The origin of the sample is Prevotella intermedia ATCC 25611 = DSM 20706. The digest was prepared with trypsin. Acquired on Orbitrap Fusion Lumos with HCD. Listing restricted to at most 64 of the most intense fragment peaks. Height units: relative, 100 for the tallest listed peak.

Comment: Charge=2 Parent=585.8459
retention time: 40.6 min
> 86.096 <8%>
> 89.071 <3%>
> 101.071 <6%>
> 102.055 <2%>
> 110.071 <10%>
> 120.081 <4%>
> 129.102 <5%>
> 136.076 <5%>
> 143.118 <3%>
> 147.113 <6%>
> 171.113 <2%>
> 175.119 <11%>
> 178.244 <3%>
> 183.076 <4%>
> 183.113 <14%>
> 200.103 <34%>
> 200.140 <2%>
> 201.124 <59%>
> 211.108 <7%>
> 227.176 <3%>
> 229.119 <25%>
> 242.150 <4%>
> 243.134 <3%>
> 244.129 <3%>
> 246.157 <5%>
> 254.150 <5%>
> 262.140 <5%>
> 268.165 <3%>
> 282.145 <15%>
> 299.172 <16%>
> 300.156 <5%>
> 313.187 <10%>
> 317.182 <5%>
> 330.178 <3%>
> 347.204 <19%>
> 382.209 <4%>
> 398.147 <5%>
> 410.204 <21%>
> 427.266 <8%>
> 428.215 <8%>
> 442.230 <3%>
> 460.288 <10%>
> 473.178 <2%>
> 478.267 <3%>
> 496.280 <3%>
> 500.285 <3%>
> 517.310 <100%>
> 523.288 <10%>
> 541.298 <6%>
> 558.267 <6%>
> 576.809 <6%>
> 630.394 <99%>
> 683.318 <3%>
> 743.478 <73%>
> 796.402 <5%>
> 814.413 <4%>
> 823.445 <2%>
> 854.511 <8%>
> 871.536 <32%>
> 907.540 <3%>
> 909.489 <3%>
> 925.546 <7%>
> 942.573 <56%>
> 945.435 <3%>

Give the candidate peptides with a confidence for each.
EVAQLLGITAR
Match confidence: 0.99
Other possibilities: none

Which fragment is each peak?
m/z 175.119: y(1)
m/z 246.157: y(2)
m/z 347.204: y(3)
m/z 460.288: y(4)
m/z 517.310: y(5)
m/z 630.394: y(6)
m/z 743.478: y(7)
m/z 871.536: y(8)
m/z 942.573: y(9)
m/z 229.119: b(2)
m/z 300.156: b(3)
m/z 428.215: b(4)
m/z 541.298: b(5)
m/z 330.178: y(3)-NH3
m/z 500.285: y(5)-NH3
m/z 854.511: y(8)-NH3
m/z 427.266: y(8)-H2O++
m/z 211.108: b(2)-H2O
m/z 282.145: b(3)-H2O
m/z 410.204: b(4)-H2O
m/z 523.288: b(5)-H2O
m/z 102.055: a(1)
m/z 201.124: a(2)
m/z 143.118: internal-VA-CO
m/z 171.113: internal-VA
m/z 200.103: internal-AQ
m/z 227.176: internal-LL
m/z 242.150: internal-QL
m/z 299.172: internal-VAQ
m/z 313.187: internal-AQL
m/z 86.096: Imm-L/I
m/z 101.071: Imm-Q

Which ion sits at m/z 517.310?
Peak m/z 517.310 -> y(5): the last 5 residues (GITAR), charge 1+.

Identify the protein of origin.
Uncharacterized protein (CLI71_01430, A0A2A6EHQ6), residues 148 to 158; the same sequence is also encoded elsewhere (other genes: 11).

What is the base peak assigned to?
Ion y(5) is the peak at m/z 517.310: the last 5 residues (GITAR), charge 1+.